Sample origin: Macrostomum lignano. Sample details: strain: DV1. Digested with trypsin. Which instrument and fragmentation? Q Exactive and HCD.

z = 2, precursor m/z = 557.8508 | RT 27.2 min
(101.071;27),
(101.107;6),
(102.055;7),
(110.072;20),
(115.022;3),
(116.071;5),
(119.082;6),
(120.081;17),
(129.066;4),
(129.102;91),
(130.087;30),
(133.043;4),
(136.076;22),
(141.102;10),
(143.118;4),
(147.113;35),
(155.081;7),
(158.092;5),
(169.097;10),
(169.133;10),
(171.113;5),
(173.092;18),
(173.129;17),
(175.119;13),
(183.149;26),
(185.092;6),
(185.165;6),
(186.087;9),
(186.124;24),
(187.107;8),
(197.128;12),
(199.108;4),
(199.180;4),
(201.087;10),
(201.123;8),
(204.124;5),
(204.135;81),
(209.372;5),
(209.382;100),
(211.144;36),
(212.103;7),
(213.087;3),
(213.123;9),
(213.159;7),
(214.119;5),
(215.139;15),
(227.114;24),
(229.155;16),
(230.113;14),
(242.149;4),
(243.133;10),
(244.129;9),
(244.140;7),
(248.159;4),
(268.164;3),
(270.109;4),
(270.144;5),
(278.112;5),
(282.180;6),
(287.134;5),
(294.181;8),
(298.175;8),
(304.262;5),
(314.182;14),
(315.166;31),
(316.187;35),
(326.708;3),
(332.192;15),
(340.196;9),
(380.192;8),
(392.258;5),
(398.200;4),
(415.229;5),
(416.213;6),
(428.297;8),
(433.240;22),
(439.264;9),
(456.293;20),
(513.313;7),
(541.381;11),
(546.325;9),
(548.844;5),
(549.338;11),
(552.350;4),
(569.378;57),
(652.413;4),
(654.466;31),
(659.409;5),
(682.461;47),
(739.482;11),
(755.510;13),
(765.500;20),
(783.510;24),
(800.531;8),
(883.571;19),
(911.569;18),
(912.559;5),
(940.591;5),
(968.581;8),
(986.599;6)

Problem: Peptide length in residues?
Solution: 10 residues.

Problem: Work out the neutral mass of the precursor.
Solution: Evaluating 2 × (m/z − 1.00728) gives 1113.687 Da.

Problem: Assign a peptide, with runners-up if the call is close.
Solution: SRLVLITQGK [99%]

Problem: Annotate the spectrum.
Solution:
* 101.071 = imm. Q
* 101.107 = imm. K
* 129.102 = y1-H2O+
* 130.087 = y1-NH3+
* 147.113 = y1+
* 186.124 = y2-H2O+
* 187.107 = y2-NH3+
* 204.135 = y2+
* 227.114 = b2-NH3+
* 244.140 = b2+
* 287.134 = int. TQG
* 314.182 = y3-H2O+
* 315.166 = y3-NH3+
* 332.192 = y3+
* 340.196 = b3-NH3+
* 392.258 = b7++
* 415.229 = y4-H2O+
* 416.213 = y4-NH3+
* 428.297 = a4+
* 433.240 = y4+
* 439.264 = b4-NH3+
* 456.293 = b4+
* 541.381 = a5+
* 546.325 = y5+
* 548.844 = precursor-H2O++
* 549.338 = precursor-NH3++
* 552.350 = b5-NH3+
* 569.378 = b5+
* 654.466 = a6+
* 659.409 = y6+
* 682.461 = b6+
* 755.510 = a7+
* 765.500 = b7-H2O+
* 783.510 = b7+
* 883.571 = a8+
* 911.569 = b8+
* 940.591 = a9+
* 968.581 = b9+

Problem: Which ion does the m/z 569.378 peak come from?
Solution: The ion b5+ gives the peak at m/z 569.378; it corresponds to the first 5 residues (SRLVL), charge 1+.

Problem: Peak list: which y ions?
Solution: y1, y2, y3, y4, y5 and y6.